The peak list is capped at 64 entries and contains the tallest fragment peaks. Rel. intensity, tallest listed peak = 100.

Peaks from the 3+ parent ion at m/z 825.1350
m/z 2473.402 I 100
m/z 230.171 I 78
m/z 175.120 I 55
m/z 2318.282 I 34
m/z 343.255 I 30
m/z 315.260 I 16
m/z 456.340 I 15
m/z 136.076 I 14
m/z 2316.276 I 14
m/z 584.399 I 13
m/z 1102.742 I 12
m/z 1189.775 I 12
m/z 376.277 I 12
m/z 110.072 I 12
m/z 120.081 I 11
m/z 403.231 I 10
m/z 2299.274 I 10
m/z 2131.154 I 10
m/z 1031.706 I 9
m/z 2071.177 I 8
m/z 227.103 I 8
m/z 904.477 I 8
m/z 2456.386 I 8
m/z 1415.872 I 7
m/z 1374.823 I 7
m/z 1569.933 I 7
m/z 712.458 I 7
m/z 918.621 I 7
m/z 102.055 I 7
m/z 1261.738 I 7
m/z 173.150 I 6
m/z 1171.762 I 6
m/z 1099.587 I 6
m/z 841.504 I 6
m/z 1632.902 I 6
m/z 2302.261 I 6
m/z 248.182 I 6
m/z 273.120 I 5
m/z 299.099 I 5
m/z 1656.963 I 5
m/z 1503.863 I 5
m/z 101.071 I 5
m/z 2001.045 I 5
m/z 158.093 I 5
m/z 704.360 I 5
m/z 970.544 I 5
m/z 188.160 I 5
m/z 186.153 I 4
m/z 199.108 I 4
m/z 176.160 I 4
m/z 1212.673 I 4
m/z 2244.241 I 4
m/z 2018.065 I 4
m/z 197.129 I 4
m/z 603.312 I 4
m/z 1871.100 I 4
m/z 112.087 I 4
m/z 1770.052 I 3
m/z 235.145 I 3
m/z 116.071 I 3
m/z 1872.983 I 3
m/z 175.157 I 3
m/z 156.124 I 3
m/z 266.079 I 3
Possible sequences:
1. [+229.1629]-LLQQEEEIK[+229.1629]SLTAEIDR (confidence 0.99)
Molecular formula: C102[13C]8H187N25[15N]2O36
Monoisotopic mass: 2472.3841 Da
Precursor mass error: -0.4 ppm
Share of listed intensity explained: 67%
Backbone bonds with an ion: 14 of 16
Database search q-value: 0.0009
Source protein: Arginine--tRNA ligase, cytoplasmic (RARS1, P54136)
Position in protein: 12-28
Protein's organism: Homo sapiens
Neutral mass: 2472.383 Da
Labelled peaks: {"101.071": "imm. Q", "102.055": "imm. E", "112.087": "imm. R-NH3", "158.093": "y1-NH3", "175.120": "y1", "230.171": "whole tag", "273.120": "y2-NH3", "315.260": "a1", "343.255": "b1", "403.231": "y3", "456.340": "b2", "584.399": "b3", "603.312": "y5", "704.360": "y6", "712.458": "b4", "841.504": "b5", "904.477": "y8", "970.544": "b6", "1099.587": "b7", "1212.673": "b8", "1261.738": "y9", "1374.823": "y10", "1503.863": "y11", "1569.933": "b9", "1632.902": "y12", "1656.963": "b10", "1770.052": "b11", "1871.100": "b12", "1872.983": "y14-NH3", "2001.045": "y15-NH3", "2018.065": "y15", "2071.177": "b14", "2131.154": "y16", "2299.274": "b16", "2473.402": "precursor"}

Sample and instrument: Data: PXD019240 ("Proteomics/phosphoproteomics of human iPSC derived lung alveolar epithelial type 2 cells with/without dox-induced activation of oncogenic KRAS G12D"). Organism(s): Homo sapiens. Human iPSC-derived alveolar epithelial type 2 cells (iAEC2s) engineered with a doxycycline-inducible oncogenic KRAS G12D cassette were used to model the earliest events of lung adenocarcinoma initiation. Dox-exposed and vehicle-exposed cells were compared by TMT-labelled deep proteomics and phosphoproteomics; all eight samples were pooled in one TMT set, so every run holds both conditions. Sample conditions: strain: iPSC line with NKX2-1 GFP and SFTPC tdTomato reporters; material: iPSC-derived alveolar epithelial type 2 cells; genotype: doxycycline-inducible KRAS G12D in AAVS1; extract: whole proteome; tmt mix: doxycycline vs vehicle. Protein digestion was performed with trypsin. Instrument | Q Exactive HF-X. Processing: isotope clusters collapsed and converted to charge 1; other peaks left as measured.